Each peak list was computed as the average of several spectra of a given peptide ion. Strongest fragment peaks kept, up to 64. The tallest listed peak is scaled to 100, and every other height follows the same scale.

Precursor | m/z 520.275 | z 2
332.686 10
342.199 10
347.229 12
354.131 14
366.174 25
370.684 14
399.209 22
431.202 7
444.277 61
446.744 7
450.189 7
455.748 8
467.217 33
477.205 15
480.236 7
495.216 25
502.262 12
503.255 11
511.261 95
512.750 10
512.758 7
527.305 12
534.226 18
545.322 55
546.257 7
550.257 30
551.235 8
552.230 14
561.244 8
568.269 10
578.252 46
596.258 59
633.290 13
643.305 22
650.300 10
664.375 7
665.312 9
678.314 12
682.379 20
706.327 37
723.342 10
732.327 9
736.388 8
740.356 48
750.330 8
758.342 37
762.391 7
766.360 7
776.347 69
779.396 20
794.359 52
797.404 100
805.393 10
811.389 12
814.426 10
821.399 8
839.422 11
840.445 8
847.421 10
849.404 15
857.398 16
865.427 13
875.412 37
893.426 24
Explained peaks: [(347.229, "y3 +TVK"), (444.277, "y4 +P"), (545.322, "y5 +T"), (682.379, "y6 +H"), (797.404, "y7 +D"), (399.209, "y7^2"), (455.748, "y8^2 +L"), (495.216, "b4"), (596.258, "b5 +T"), (794.359, "b7 +PT"), (893.426, "b8 +V"), (527.305, "y5-18"), (664.375, "y6-18"), (332.686, "y6-18^2"), (779.396, "y7-18"), (446.744, "y8-18^2"), (477.205, "b4-18"), (578.252, "b5-18"), (776.347, "b7-18"), (875.412, "b8-18"), (467.217, "a4"), (568.269, "a5"), (766.360, "a7"), (865.427, "a8"), (511.261, "precursor-18^2"), (354.131, "internal DHT"), (366.174, "internal LDH")]
Peptide: ELDHTPTVK
How sure: 99%
Formula: C45H74N12O16
Monoisotopic mass: 1038.5346 Da
Intensity explained: 63%
Bond coverage: 8 of 8
Residues whose order the peaks leave open: none

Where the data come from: Species sampled: Zea mays. Fragmentation mode: CID.